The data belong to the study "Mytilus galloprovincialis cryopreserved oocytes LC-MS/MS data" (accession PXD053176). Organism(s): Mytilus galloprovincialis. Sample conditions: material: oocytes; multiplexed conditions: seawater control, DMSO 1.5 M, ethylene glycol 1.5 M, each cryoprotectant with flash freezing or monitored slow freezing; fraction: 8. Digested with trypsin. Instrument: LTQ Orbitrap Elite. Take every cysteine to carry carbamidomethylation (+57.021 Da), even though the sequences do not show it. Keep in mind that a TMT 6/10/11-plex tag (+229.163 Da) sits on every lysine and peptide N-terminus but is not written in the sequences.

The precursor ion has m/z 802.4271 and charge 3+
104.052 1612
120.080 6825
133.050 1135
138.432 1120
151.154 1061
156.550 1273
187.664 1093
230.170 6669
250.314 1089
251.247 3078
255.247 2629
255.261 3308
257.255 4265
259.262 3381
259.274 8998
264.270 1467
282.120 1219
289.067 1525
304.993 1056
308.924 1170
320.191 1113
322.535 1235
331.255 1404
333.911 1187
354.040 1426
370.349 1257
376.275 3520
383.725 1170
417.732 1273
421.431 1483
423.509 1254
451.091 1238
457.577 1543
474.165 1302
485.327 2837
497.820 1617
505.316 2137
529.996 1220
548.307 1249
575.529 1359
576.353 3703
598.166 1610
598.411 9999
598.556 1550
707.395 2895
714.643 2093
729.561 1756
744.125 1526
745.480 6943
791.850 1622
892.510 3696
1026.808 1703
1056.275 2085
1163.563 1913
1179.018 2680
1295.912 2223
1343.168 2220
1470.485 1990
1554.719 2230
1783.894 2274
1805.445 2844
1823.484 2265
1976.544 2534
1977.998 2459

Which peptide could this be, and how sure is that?
ALALFM(ox)MEFSQAIMAEK (confidence 0.98)

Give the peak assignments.
M immonium: 104.052
F immonium: 120.080
tag ion: 230.170
y(1): 376.275
b(3): 485.327
y(2): 505.316
y(3): 576.353
b(4): 598.411
y(4): 707.395
b(5): 745.480
b(6): 892.510

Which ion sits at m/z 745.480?
It is b(5) at m/z 745.480: the first 5 residues (ALALF), charge 1+.